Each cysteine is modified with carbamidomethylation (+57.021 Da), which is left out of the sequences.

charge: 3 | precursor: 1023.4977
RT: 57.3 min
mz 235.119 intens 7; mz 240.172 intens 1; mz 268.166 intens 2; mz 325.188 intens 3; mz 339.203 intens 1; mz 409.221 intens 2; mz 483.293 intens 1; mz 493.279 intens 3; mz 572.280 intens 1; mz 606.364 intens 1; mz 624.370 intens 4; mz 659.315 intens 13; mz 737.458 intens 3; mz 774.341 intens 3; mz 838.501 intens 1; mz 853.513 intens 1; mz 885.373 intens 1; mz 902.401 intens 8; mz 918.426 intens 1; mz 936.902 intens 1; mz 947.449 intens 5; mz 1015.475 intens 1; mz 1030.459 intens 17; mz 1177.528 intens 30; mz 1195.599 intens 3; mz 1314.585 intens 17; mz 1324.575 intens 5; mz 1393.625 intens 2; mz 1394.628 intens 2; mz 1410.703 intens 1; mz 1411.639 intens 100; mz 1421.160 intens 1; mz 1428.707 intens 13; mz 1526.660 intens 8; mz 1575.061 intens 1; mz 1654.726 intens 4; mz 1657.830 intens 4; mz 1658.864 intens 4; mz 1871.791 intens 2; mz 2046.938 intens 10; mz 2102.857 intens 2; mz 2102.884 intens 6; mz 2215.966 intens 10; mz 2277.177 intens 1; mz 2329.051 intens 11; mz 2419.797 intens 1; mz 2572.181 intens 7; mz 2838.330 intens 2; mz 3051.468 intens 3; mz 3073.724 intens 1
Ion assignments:
| m/z | ion |
|---|---|
| 409.221 | y3 |
| 572.280 | y4 |
| 659.315 | y5 |
| 774.341 | y6 |
| 902.401 | y7 |
| 1030.459 | y8 |
| 1177.528 | y9 |
| 1314.585 | y10 |
| 1411.639 | y11 |
| 1526.660 | y12 |
| 1654.726 | y13 |
| 936.902 | y15++ |
| 2102.884 | y17 |
| 2215.966 | y18 |
| 2329.051 | y19 |
| 2572.181 | y22 |
| 853.513 | b9 |
| 885.373 | y7-NH3 |
| 1393.625 | y11-H2O |
| 235.119 | int(PH) |
| 268.166 | int(PGI) |
| 325.188 | int(PGIG) |
| 1394.628 | y11-H2O M+1 |
Leading candidate: KTPGIGSVLLTESMQDPHFQQDSYAYR, near certain
Modified residues: none | Elemental formula: C135H206N36O44S | Precursor mass error: +0.1 ppm | Share of listed intensity explained: 77% | Bonds covered: 16 of 26 | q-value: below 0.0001 | Measured neutral mass: 3067.471 Da | Order not fixed by the main ion series: K1-I5, G6-V8, T11-E12, S13-M14, A25-R27

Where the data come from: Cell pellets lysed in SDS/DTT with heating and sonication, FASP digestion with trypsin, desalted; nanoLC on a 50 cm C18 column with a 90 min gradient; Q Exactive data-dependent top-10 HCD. Sample details: organism: Treponema phagedenis; material: cell pellet. Proteolysis was carried out with trypsin. Instrument: Q Exactive.